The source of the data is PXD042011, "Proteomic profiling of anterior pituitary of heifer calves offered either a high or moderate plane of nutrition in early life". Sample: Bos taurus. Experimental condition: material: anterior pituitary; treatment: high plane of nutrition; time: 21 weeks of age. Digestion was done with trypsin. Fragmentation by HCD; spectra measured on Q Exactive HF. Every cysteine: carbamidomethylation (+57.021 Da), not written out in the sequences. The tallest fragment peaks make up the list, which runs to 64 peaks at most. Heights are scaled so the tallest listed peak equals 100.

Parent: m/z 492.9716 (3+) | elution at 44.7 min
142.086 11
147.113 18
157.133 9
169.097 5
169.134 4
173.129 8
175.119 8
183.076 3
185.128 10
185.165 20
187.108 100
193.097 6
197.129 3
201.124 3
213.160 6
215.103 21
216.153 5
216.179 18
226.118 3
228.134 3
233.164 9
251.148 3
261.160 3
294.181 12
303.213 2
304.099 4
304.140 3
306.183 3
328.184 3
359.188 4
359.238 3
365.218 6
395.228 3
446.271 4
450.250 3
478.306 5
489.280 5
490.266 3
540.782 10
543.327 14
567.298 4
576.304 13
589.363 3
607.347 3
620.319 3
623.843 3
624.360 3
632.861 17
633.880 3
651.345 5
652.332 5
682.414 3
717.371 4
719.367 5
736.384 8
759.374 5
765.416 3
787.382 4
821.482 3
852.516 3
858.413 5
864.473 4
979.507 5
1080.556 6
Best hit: LVQQRPVLPSLAR
Certainty: 0.90
Modifications: none; Elemental formula: C66H117N21O17; Theoretical neutral mass: 1475.8936 Da; Mass error: -0.4 ppm; Bonds covered: 6 of 12; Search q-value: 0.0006; Source protein: HEAT repeat containing 3 (HEATR3, A0AAA9S0G4); Measured neutral mass: 1475.893 Da; Residues the ladder does not order: Q3-L8, L11-A12
Identified fragments: 175.119: y1 +R, 359.238: y3 +LA, 446.271: y4 +S, 543.327: y5 +P, 682.414: y12^2, 213.160: b2 +LV, 624.360: y11-NH3^2, 185.165: a2
Further peaks fit a co-eluting peptide: DVIATDKEEIAFK (3+), giving 147.113: y1, 215.103: b2, 294.181: y2, 328.184: b3, 365.218: y3, 478.306: y4, 607.347: y5, 736.384: y6, 979.507: y8, 1080.556: y9